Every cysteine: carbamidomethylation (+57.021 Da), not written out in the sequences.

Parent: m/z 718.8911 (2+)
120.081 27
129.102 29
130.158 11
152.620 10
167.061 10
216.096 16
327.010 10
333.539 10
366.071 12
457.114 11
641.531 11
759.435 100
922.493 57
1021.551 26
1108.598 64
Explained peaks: {"b3+": 216.096, "y7+": 759.435, "y8+": 922.493, "y9+": 1021.551, "y10+": 1108.598}
Top candidate: TGGISVYPLTSSVR
Estimated confidence: probable, 90%
Modifications: none; Theoretical neutral mass: 1435.7671 Da; Precursor error: +0.4 ppm; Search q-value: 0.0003; Precursor neutral mass: 1435.768 Da; Residues whose order the peaks leave open: T1-G3, P8-R14

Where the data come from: Sample origin: Arabidopsis thaliana. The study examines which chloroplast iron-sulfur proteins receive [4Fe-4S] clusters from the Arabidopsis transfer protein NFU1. Recorded for this sample: material: seedlings; time: 14 days; extract: anti-GFP co-immunoprecipitate. The proteins were cleaved with trypsin. Acquired on Q Exactive. Multiply charged fragments may be listed at their singly charged m/z, since the data were charge-deconvoluted.